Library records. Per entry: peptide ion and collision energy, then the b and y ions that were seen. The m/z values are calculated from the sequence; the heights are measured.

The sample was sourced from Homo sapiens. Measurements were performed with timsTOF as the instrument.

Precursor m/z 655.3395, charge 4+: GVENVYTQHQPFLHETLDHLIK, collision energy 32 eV
BEGIN PEAKS
1. (260.197 298) [y2]
2. (373.281 188) [y3]
3. (510.340 350) [y4]
4. (553.304 58) [y9^2+]
5. (609.846 999) [y10^2+]
6. (662.314 564) [b6]
7. (731.906 402) [y12^2+]
8. (839.499 305) [y7]
9. (864.465 188) [y14^2+]
10. (968.541 532) [y8]
11. (979.018 169) [y16^2+]
12. (1060.550 149) [y17^2+]
END PEAKS

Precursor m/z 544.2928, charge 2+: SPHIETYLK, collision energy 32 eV
BEGIN PEAKS
1. (185.092 481) [b2]
2. (322.151 306) [b3]
3. (423.260 406) [y3]
4. (435.235 468) [b4]
5. (524.308 999) [y4]
6. (564.278 537) [b5]
7. (653.350 943) [y5]
8. (665.325 524) [b6]
9. (766.435 587) [y6]
10. (828.389 237) [b7]
11. (903.493 593) [y7]
END PEAKS

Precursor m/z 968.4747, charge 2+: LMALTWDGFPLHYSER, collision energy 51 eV
BEGIN PEAKS
1. (429.253 881) [b4]
2. (530.301 483) [b5]
3. (901.453 290) [y7]
4. (1048.521 193) [y8]
5. (1105.542 601) [y9]
6. (1220.569 999) [y10]
END PEAKS

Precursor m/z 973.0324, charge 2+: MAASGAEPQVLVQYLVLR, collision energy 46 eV
BEGIN PEAKS
1. (288.203 755) [y2]
2. (361.154 278) [b4]
3. (387.271 977) [y3]
4. (418.175 866) [b5]
5. (489.213 511) [b6]
6. (618.255 999) [b7]
7. (663.419 111) [y5]
8. (791.477 322) [y6]
9. (843.367 511) [b9]
10. (890.546 699) [y7]
11. (1003.630 422) [y8]
12. (1055.519 710) [b11]
13. (1102.698 366) [y9]
14. (1327.810 411) [y11]
15. (1456.852 455) [y12]
END PEAKS

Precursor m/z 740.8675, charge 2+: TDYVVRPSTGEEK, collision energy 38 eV
BEGIN PEAKS
1. (276.155 610) [y2]
2. (380.145 999) [b3]
3. (405.198 230) [y3]
4. (462.219 681) [y4]
5. (479.214 504) [b4]
6. (578.282 619) [b5]
7. (650.299 831) [y6]
8. (734.383 407) [b6]
9. (747.352 530) [y7]
10. (903.453 486) [y8]
11. (1002.521 318) [y9]
12. (1076.537 407) [b10]
13. (1205.580 530) [b11]
14. (1379.680 248) [y12]
END PEAKS

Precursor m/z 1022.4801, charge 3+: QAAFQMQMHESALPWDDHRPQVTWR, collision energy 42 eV
BEGIN PEAKS
1. (540.297 999) [y8^2+]
2. (786.426 118) [y6]
3. (796.889 494) [y12^2+]
4. (932.466 517) [y15^2+]
5. (1473.661 129) [b13]
END PEAKS

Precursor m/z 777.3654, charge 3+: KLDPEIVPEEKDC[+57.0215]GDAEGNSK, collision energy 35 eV
BEGIN PEAKS
1. (357.213 999) [b3]
2. (405.209 462) [y4]
3. (583.309 231) [b5]
4. (590.749 629) [y11^2+]
5. (696.393 102) [b6]
6. (768.318 240) [y14^2+]
7. (777.379 759) [b13^2+]
8. (795.461 592) [b7]
9. (817.852 638) [y15^2+]
10. (937.368 222) [y9]
11. (987.441 916) [y18^2+]
12. (1021.556 407) [b9]
13. (1044.955 601) [y19^2+]
14. (1052.395 694) [y10]
15. (1180.490 213) [y11]
16. (1535.628 324) [y14]
END PEAKS

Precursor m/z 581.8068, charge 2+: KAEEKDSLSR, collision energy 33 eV
BEGIN PEAKS
1. (462.267 874) [y4]
2. (577.294 601) [y5]
3. (586.320 999) [b5]
4. (705.389 272) [y6]
5. (963.474 851) [y8]
6. (1034.511 454) [y9]
END PEAKS

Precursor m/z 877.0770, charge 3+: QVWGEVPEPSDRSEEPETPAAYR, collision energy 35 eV
BEGIN PEAKS
1. (414.214 551) [b3]
2. (452.730 999) [y8^2+]
3. (600.278 330) [b5]
4. (678.357 621) [y6]
5. (699.346 511) [b6]
6. (852.895 621) [y15^2+]
7. (863.389 71) [b15^2+]
8. (904.452 346) [y8]
9. (925.441 370) [b8]
10. (965.943 464) [y17^2+]
11. (1033.495 503) [y9]
12. (1079.998 511) [y19^2+]
13. (1108.509 677) [y20^2+]
14. (1201.548 496) [y21^2+]
15. (1251.083 496) [y22^2+]
END PEAKS

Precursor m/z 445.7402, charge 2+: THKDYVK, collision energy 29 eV
BEGIN PEAKS
1. (239.114 92) [b2]
2. (482.236 255) [b4]
3. (524.271 560) [y4]
4. (645.299 999) [b5]
5. (652.366 826) [y5]
6. (789.425 306) [y6]
END PEAKS

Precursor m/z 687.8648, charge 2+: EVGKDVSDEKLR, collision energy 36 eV
BEGIN PEAKS
1. (416.298 134) [y3]
2. (529.262 569) [b5]
3. (545.341 398) [y4]
4. (628.330 48) [b6]
5. (660.367 311) [y5]
6. (715.362 290) [b7]
7. (747.400 999) [y6]
8. (830.389 145) [b8]
9. (846.468 365) [y7]
10. (961.495 430) [y8]
11. (1089.590 263) [y9]
12. (1146.611 317) [y10]
END PEAKS

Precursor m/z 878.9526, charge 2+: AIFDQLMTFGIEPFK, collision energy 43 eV
BEGIN PEAKS
1. (391.234 500) [y3]
2. (447.224 624) [b4]
3. (520.277 749) [y4]
4. (575.282 535) [b5]
5. (688.366 687) [b6]
6. (690.382 401) [y6]
7. (819.407 526) [b7]
8. (837.451 232) [y7]
9. (920.455 794) [b8]
10. (938.498 999) [y8]
11. (1069.539 598) [y9]
12. (1182.623 178) [y10]
END PEAKS